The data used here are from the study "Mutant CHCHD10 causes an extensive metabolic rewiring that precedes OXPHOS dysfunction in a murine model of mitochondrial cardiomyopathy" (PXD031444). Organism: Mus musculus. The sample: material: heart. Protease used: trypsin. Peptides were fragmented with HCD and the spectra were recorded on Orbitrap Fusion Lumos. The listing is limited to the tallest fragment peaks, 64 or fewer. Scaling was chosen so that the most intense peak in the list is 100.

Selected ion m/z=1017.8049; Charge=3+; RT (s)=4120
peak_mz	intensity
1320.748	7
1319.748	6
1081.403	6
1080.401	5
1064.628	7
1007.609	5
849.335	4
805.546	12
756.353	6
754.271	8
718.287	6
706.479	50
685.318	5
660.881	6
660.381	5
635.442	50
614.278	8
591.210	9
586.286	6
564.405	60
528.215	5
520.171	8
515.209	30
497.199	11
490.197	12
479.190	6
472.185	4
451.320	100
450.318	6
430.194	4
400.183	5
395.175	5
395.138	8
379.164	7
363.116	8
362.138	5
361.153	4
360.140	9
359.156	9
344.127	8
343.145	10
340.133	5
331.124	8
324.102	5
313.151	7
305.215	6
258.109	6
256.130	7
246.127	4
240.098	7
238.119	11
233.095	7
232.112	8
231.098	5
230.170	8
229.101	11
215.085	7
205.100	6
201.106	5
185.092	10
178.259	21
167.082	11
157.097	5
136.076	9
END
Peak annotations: 136.076 -> immonium Y | 157.097 -> int. PS-CO | 167.082 -> int. PS-H2O | 185.092 -> int. PS | 201.106 -> int. PM-CO | 205.100 -> a2+ | 215.085 -> b2-H2O+ | 229.101 -> int. PM | 231.098 -> int. TE | 233.095 -> b2+ | 238.119 -> int. PSA-H2O | 240.098 -> int. EQ-H2O | 256.130 -> int. PSA | 258.109 -> int. EQ | 305.215 -> cleaved tag | 313.151 -> int. PSAG | 324.102 -> int. YC[Carbamidomethyl] | 331.124 -> int. AGSD | 343.145 -> int. C[Carbamidomethyl]VT-H2O | 344.127 -> b3-H2O+ | 359.156 -> int. TEQ | 360.140 -> int. PMM | 361.153 -> int. C[Carbamidomethyl]VT | 362.138 -> b3+ | 363.116 -> int. MC[Carbamidomethyl]A | 395.138 -> int. C[Carbamidomethyl]AY | 400.183 -> int. PSAGS | 451.320 -> y1+ | 472.185 -> b4-H2O+ | 490.197 -> b4+ | 515.209 -> int. PSAGSD | 520.171 -> int. PMMC[Carbamidomethyl] | 564.405 -> y2+ | 591.210 -> int. PMMC[Carbamidomethyl]A | 635.442 -> y3+ | 660.381 -> y11++ | 660.881 -> y11++ 13C | 706.479 -> y4+ | 718.287 -> b6+ | 754.271 -> int. PMMC[Carbamidomethyl]AY | 805.546 -> y5+ | 849.335 -> b7+ | 1007.609 -> y7+ | 1064.628 -> y8+ | 1080.401 -> b9+ | 1081.403 -> b9+ 13C | 1319.748 -> y11+ | 1320.748 -> y11+ 13C
Call: MTEQPMMC[Carbamidomethyl]AYC[Carbamidomethyl]VTEPSAGSDVAAIK[TMTpro]
Assignment confidence: 99%
Mods: carbamidomethylation on C8, carbamidomethylation on C11 and a TMTpro tag on K25 | Chemical formula: C121[13C]7H208N30[15N]2O43S5 | Calculated monoisotopic mass: 3050.3852 Da | Precursor mass error: +2.5 ppm | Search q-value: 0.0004 | Protein: Medium-chain specific acyl-CoA dehydrogenase, mitochondrial (Acadm, P45952) | Residues: 149-173 | Organism: Mus musculus | Precursor neutral mass: 3050.393 Da | Residues the ladder does not order: M1-T2, P5-M6, C8-A9, Y10-E14, P15-A17, S19-D20